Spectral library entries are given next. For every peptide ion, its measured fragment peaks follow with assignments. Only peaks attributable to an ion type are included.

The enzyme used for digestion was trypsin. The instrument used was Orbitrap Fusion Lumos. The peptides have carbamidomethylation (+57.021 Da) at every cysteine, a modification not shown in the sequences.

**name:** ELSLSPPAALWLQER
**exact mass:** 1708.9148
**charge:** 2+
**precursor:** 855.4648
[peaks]
173.128 | 0.022 int(LS-CO)
175.118 | 0.035 y(1)
201.123 | 0.064 int(LS)
215.139 | 0.056 a(2)
225.124 | 0.039 b(2)-H2O
240.134 | 0.025 int(PAA)
243.134 | 0.035 b(2)
266.149 | 0.016 int(PPA)
270.146 | 0.015 int(SLS-H2O)
288.156 | 0.036 int(SLS)
312.155 | 0.085 b(3)-H2O
330.166 | 0.039 b(3)
337.185 | 0.027 int(PPAA)
425.239 | 0.025 b(4)-H2O
432.220 | 0.018 y(3)
450.266 | 0.018 int(PPAAL)
512.270 | 0.020 b(5)-H2O
545.303 | 0.020 y(4)
731.378 | 0.053 y(5)
844.463 | 0.047 y(6)
915.496 | 0.026 y(7)
986.539 | 0.046 y(8)
1083.595 | 0.283 y(9)
1163.623 | 0.026 y(10)-NH3
1180.645 | 1.000 y(10)
1267.665 | 0.105 y(11)
$$$$
Conf.: high, 99%

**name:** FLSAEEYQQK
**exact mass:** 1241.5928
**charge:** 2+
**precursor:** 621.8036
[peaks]
120.081 | 0.978 F immonium
233.164 | 1.000 a(2)
257.161 | 0.053 y(2)-H2O
258.145 | 0.081 y(2)-NH3
261.159 | 0.445 b(2)
275.171 | 0.111 y(2)
288.120 | 0.054 int(SAE)
348.190 | 0.094 b(3)
385.219 | 0.055 y(3)-H2O
386.207 | 0.146 y(3)-NH3
417.162 | 0.086 int(SAEE)
566.296 | 0.111 y(4)
695.334 | 0.065 y(5)
824.383 | 0.054 y(6)
982.437 | 0.098 y(8)
$$$$
Conf.: high, 99%

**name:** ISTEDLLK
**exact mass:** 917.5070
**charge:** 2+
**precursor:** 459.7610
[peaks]
129.102 | 0.048 y(1)-H2O
130.086 | 0.041 y(1)-NH3
147.113 | 0.105 y(1)
173.128 | 0.258 a(2)
183.113 | 0.023 b(2)-H2O
189.087 | 0.029 int(ST)
201.123 | 0.141 b(2)
229.117 | 0.035 int(DL)
231.097 | 0.038 int(TE)
245.077 | 0.025 int(ED)
260.197 | 0.160 y(2)
346.124 | 0.198 int(TED)
358.160 | 0.057 int(EDL)
373.280 | 0.099 y(3)
431.215 | 0.063 b(4)
433.155 | 0.193 int(STED)
488.307 | 0.116 y(4)
518.244 | 0.114 a(5)
528.229 | 0.116 b(5)-H2O
546.241 | 0.185 b(5)
617.349 | 0.106 y(5)
641.312 | 0.023 b(6)-H2O
659.321 | 0.049 b(6)
718.397 | 0.426 y(6)
787.421 | 0.041 y(7)-H2O
805.428 | 1.000 y(7)
$$$$
Conf.: fairly high, 90%
Could also be: LSTEDLIK [very low, 10%]

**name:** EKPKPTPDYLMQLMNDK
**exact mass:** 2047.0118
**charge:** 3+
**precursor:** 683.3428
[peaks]
129.102 | 0.801 y(1)-H2O
136.076 | 0.194 Y immonium
147.112 | 0.183 y(1)
240.134 | 0.376 b(2)-H2O
258.143 | 0.162 b(2)
376.187 | 1.000 y(3)
488.234 | 0.828 y(8)-NH3²⁺
507.223 | 0.254 y(4)
620.304 | 0.365 y(5)
731.341 | 0.242 y(6)-NH3
748.369 | 0.302 y(6)
879.402 | 0.737 y(7)
1038.525 | 0.214 b(9)-H2O
1056.547 | 0.164 b(9)
1252.573 | 0.664 y(10)-H2O
$$$$
Conf.: high, 99%

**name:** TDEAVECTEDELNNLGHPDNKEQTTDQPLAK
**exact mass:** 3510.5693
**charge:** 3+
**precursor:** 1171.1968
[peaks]
171.112 | 0.096 int(AV)
189.087 | 0.138 a(2)
201.086 | 0.203 int(EA)
217.082 | 0.735 b(2)
218.150 | 0.221 y(2)
245.076 | 0.195 int(DE)
282.181 | 0.093 int(PLA)
316.114 | 0.233 int(DEA)
328.114 | 0.111 b(3)-H2O
346.123 | 0.795 b(3)
399.151 | 0.182 b(4)-H2O
417.160 | 1.000 b(4)
428.285 | 0.759 y(4)
488.234 | 0.115 a(5)
516.230 | 0.157 b(5)
539.320 | 0.397 y(5)-NH3
556.346 | 0.239 y(5)
772.417 | 0.083 y(7)
792.893 | 0.093 y(14)²⁺
1354.128 | 0.127 y(24)²⁺
1372.703 | 0.189 y(12)
1584.795 | 0.237 y(14)
2477.157 | 0.127 y(22)
2606.228 | 0.128 y(23)
2996.362 | 0.221 y(26)
$$$$
Conf.: high, 99%

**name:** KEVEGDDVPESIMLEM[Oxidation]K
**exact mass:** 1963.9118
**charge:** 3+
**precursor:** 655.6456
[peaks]
129.102 | 0.113 y(1)-H2O
147.112 | 0.093 y(1)
173.128 | 0.128 int(SI-CO)
199.108 | 0.268 int(PE-CO)
201.123 | 0.117 int(SI)
227.102 | 0.320 int(PE)
230.149 | 0.085 a(2)
294.148 | 0.213 y(2)
296.123 | 0.140 int(PES-H2O)
314.132 | 0.141 int(PES)
423.189 | 0.118 y(3)
536.273 | 0.186 y(4)
538.264 | 0.112 y(9)-H2O²⁺
603.320 | 0.189 y(5)-CH4SO
658.305 | 0.107 b(6)
667.315 | 0.343 y(5)
755.324 | 0.090 b(7)-H2O
773.330 | 1.000 b(7)
844.407 | 0.118 a(8)
854.385 | 0.124 y(15)²⁺
867.428 | 0.426 y(7)
872.396 | 0.862 b(8)
932.472 | 0.129 y(8)-CH4SO
996.479 | 0.099 y(8)
1029.528 | 0.426 y(9)-CH4SO
1093.523 | 0.788 y(9)
$$$$
Conf.: high, 99%